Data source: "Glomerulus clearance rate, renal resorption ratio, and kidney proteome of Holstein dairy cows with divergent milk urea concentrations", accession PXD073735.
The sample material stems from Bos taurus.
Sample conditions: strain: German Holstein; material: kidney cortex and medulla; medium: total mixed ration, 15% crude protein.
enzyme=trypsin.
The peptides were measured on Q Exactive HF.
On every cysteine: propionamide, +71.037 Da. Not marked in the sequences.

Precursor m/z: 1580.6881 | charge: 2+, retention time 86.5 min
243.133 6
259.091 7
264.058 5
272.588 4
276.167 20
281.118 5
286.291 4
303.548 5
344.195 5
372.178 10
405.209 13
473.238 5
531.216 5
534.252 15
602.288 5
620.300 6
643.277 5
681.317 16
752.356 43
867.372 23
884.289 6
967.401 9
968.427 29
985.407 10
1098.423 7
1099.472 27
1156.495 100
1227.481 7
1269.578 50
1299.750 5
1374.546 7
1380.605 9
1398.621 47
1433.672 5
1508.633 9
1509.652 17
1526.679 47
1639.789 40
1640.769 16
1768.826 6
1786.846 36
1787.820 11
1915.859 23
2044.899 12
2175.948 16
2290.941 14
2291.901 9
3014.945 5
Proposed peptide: FTLEESYDMEEFLQELGMTDAFEETR
Assignment confidence: almost certain
Mods: none
Molecular formula: C138H202N30O51S2
Intensity explained: 86%
Bonds covered: 19 of 25
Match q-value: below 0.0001
Taxon: Bos taurus
Measured neutral mass: 3159.362 Da
Stretches of unproven order: F1-E5, S6-Y7, T25-R26
Peaks accounted for:
243.133 6 internal-LE
259.091 7 internal-EE
264.058 5 unassigned
272.588 4 unassigned
276.167 20 y2
281.118 5 unassigned
286.291 4 unassigned
303.548 5 unassigned
344.195 5 b3-H2O
372.178 10 internal-LEE
405.209 13 y3
473.238 5 b4-H2O
531.216 5 unassigned
534.252 15 y4
602.288 5 b5-H2O
620.300 6 b5
643.277 5 unassigned
681.317 16 y5
752.356 43 y6
867.372 23 y7
884.289 6 unassigned
967.401 9 b8-H2O
968.427 29 y8
985.407 10 b8
1098.423 7 unassigned
1099.472 27 y9
1156.495 100 y10
1227.481 7 b10-H2O
1269.578 50 y11
1299.750 5 unassigned
1374.546 7 b11
1380.605 9 y12-H2O
1398.621 47 y12
1433.672 5 unassigned
1508.633 9 unassigned
1509.652 17 y13-NH3
1526.679 47 y13
1639.789 40 y14
1640.769 16 unassigned
1768.826 6 y15-H2O
1786.846 36 y15
1787.820 11 unassigned
1915.859 23 y16
2044.899 12 y17
2175.948 16 y18
2290.941 14 y19
2291.901 9 unassigned
3014.945 5 unassigned